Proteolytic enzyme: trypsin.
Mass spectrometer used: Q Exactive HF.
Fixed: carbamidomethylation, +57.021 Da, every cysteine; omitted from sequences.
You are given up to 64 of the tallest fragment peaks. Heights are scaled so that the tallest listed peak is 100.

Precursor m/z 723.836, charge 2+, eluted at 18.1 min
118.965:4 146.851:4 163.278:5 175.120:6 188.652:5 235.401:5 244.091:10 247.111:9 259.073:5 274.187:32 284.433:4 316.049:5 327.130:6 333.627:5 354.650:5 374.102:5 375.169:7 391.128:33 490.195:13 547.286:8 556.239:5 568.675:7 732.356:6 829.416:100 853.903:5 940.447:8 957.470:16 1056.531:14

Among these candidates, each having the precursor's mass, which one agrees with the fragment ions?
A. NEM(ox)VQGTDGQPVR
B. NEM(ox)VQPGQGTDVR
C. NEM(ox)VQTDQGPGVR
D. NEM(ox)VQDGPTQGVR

(B)
Compare the matched b and y ions: 8 for A, 10 for B, 8 for C and 8 for D.

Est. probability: 99%
Peak assignments: 175.120 [y1+]; 244.091 [b2+]; 247.111 [int. M(ox)V]; 274.187 [y2+]; 327.130 [b3-CH4SO+]; 374.102 [b3-NH3+]; 375.169 [int. M(ox)VQ]; 391.128 [b3+]; 490.195 [b4+]; 547.286 [y5+]; 732.356 [y7+]; 829.416 [y8+]; 940.447 [y9-NH3+]; 957.470 [y9+]; 1056.531 [y10+]